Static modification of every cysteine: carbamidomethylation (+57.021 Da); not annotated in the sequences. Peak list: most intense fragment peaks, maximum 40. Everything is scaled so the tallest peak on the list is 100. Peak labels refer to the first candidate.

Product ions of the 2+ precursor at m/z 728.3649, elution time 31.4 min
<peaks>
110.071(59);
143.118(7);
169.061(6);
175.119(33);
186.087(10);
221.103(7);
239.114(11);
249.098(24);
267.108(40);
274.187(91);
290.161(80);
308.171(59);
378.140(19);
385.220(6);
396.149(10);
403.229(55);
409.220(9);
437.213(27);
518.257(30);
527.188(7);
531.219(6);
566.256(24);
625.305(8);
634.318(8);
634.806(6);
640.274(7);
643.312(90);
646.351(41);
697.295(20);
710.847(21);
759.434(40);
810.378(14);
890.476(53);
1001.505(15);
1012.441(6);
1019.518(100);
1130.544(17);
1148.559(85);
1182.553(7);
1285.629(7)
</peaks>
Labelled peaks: 175.12 y1+ +R, 274.19 y2+ +V, 403.23 y3+ +E, 518.26 y4+ +D, 646.35 y5+ +K, 759.43 y6+ +L, 890.48 y7+ +M, 1019.52 y8+ +E, 1148.56 y9+ +E, 1285.63 y10+ +H, 643.31 y10++, 308.17 b3+ +GIH, 437.21 b4+ +E, 566.26 b5+ +E, 697.30 b6+ +M, 810.38 b7+ +L, 1182.55 b10+ +KDE, 385.22 y3-H2O+, 1001.51 y8-H2O+, 1130.54 y9-H2O+, 290.16 b3-H2O+, 143.12 a2+, 409.22 a4+, 239.11 HE-CO internal, 249.10 HE-H2O internal, 267.11 HE internal, 378.14 HEE-H2O internal, 396.15 HEE internal, 527.19 HEEM internal, 110.07 immonium H
What it could be:
- GIHEEMLKDEVR | almost certain, 99%
PTMs: none | Formula: C61H102N18O21S | Theoretical neutral mass: 1454.7188 Da | Backbone bonds with an ion: 10 of 11

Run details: The biological source of the sample is Homo sapiens. Fragmented using HCD.